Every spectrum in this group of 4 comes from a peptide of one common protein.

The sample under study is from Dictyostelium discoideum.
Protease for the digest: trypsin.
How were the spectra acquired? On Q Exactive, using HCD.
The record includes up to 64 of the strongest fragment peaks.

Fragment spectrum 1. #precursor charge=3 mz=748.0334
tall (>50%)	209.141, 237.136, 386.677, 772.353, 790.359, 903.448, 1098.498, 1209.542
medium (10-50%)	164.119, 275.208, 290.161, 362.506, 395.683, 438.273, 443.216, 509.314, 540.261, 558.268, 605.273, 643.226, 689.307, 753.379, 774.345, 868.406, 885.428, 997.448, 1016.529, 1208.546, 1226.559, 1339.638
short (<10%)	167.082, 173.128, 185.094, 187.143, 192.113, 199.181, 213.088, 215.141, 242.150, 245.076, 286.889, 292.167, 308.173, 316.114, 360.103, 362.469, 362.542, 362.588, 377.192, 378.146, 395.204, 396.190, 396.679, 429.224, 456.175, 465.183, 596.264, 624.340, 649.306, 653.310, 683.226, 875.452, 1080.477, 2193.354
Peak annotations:
y2 +KK: 275.208
y3 +Y: 438.273
y4 +A: 509.314
y5 +D: 624.340
y6 +E: 753.379
y6(2+): 377.192
y7 +D: 868.406
y8 +E: 997.448
y9 +T: 1098.498
y10 +Q: 1226.559
y11 +L: 1339.638
b2 +HV: 237.136
b3 +A: 308.173
b4 +S: 395.204
b5 +Y: 558.268
b6 +M: 689.307
b7 +T: 790.359
b7(2+): 395.683
b8 +L: 903.448
b9 +L: 1016.529
y9-18: 1080.477
y10-18: 1208.546
y10-17: 1209.542
y10-17(2+): 605.273
b3-18: 290.161
b5-18: 540.261
b7-18: 772.353
b7-18(2+): 386.677
b8-18: 885.428
b8-18(2+): 443.216
a2: 209.141
a8: 875.452
internal-TL-28: 187.143
internal-TL: 215.141
internal-LQ: 242.150
internal-ED: 245.076
internal-YK: 292.167
internal-EDA: 316.114
internal-DED: 360.103
Assignment: HVASYMTLLQTEDEDAYKK (0.99)

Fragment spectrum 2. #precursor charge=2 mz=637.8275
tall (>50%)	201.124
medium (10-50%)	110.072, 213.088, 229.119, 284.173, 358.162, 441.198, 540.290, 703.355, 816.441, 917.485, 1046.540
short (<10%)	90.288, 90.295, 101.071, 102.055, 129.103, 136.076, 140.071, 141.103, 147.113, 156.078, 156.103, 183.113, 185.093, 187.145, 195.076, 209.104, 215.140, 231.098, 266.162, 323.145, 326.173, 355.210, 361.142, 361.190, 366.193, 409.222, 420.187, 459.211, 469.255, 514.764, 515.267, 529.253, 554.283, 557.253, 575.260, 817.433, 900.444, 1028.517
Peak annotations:
y1 +K: 147.113
y2 +H: 284.173
y3 +A: 355.210
y4 +N: 469.255
y5 +A: 540.290
y6 +Y: 703.355
y7 +I: 816.441
y8 +T: 917.485
y9 +E: 1046.540
b2 +DI: 229.119
b3 +E: 358.162
b4 +T: 459.211
y1-18: 129.103
y2-18: 266.162
y9-18: 1028.517
y9-18(2+): 514.764
b4-18: 441.198
b5-18: 554.283
a2: 201.124
internal-TI-28: 187.145
internal-AH: 209.104
internal-ET-18: 213.088
internal-TI: 215.140
internal-ET: 231.098
internal-NAH: 323.145
internal-YANA: 420.187
imm. E: 102.055
imm. H: 110.072
imm. Y: 136.076
y9-18(2+) isotope: 515.267
Assignment: DIETIYANAHK (0.99)

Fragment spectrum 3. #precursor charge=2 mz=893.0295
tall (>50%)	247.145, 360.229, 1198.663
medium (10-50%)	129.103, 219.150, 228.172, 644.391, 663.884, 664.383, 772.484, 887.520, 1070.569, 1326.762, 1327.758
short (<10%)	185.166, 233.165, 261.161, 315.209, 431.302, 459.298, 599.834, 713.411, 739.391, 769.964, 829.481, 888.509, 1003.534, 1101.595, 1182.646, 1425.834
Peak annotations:
y5: 644.391
y6 +K: 772.484
y7 +D: 887.520
y9 +VD: 1101.595
y10 +P: 1198.663
y10(2+): 599.834
y11 +K: 1326.762
y11(2+): 663.884
y12 +V: 1425.834
y12(2+): 713.411
y13(2+) +L: 769.964
b2 +VF: 247.145
b3 +L: 360.229
b4 +V: 459.298
y1-18: 129.103
a2: 219.150
a4: 431.302
internal-VK: 228.172
internal-FL-28: 233.165
internal-FL: 261.161
y11(2+) isotope: 664.383
y11 isotope: 1327.758
Assignment: VFLVKPVDDKPRPFK (0.99)

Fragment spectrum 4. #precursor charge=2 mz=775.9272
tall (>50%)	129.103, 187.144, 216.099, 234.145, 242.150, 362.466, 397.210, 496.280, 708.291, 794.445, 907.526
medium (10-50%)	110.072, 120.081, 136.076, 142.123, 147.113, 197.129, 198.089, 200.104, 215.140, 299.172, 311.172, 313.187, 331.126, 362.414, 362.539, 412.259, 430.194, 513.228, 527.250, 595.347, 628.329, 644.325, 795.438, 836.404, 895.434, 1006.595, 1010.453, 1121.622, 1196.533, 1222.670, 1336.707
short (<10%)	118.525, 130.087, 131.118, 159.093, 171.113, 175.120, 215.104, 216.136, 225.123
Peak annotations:
y1 +K: 147.113
y2 +S: 234.145
y3 +Y: 397.210
y4 +V: 496.280
y5 +V: 595.347
y7 +AQ: 794.445
y8 +I: 907.526
y9 +V: 1006.595
y10 +D: 1121.622
y11 +T: 1222.670
y12 +N: 1336.707
b2 +IT: 215.140
b6: 644.325
y1-18: 129.103
y1-17: 130.087
y2-18: 216.136
b2-18: 197.129
b3-18: 311.172
b5-18: 527.250
a2: 187.144
internal-TN-18: 198.089
internal-AQ: 200.104
internal-DV: 215.104
internal-TN: 216.099
internal-AQV: 299.172
internal-IAQ: 313.187
internal-NTD: 331.126
internal-VIAQ: 412.259
internal-NTDV: 430.194
imm. Y: 136.076
Assignment: ITNTDVIAQVVYSK (0.99)

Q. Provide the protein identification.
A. Large ribosomal subunit protein uL18 (rpl5, Q54XX3).

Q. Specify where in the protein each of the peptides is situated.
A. ITNTDVIAQVVYSK (55-68), VFLVKPVDDKPRPFK (129-143), HVASYMTLLQTEDEDAYKK (203-221), DIETIYANAHK (235-245).

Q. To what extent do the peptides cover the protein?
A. 59/292 residues (20%).